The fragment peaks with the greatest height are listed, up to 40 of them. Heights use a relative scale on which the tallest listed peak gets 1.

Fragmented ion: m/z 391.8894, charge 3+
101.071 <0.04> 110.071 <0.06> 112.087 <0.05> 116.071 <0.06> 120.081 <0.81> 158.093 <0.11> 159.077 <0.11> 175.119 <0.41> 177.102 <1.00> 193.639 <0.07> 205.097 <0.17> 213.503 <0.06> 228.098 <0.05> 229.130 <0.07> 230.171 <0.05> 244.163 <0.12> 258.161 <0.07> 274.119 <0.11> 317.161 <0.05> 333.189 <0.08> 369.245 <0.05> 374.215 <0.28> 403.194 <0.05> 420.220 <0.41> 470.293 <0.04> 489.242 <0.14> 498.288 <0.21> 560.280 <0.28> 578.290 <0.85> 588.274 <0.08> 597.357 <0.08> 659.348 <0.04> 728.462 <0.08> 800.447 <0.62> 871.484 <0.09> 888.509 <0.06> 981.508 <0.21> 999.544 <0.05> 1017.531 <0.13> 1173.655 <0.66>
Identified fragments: 101.071 -> imm(Q), 112.087 -> imm(R-NH3), 158.093 -> y1-NH3, 175.119 -> y1, 193.639 -> b1++, 230.171 -> whole tag, 258.161 -> b2++, 374.215 -> y3, 489.242 -> y4, 498.288 -> b2-NH3, 560.280 -> y5, 597.357 -> b3-NH3, 659.348 -> y6, 800.447 -> b5, 871.484 -> b6, 999.544 -> b7, 1173.655 -> parent
ID: [+229.1629]-REVADAQR
Confidence: confident
Chemical formula: C45[13C]4H85N16[15N]O16 | Precursor error: -0.1 ppm | Share of listed intensity explained: 41% | Cleavages seen: 7 of 7 | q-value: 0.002 | Precursor neutral mass: 1172.646 Da

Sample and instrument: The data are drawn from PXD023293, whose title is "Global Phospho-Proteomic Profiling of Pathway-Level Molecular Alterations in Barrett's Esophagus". organism=Homo sapiens. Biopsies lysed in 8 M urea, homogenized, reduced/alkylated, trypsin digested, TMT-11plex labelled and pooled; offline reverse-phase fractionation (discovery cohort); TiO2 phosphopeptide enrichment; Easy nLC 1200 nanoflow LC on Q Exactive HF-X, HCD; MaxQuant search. The proteins underwent trypsin digestion. Measurements were performed with Q Exactive HF-X as the instrument. The software merged each recognised isotope cluster into one peak at charge 1.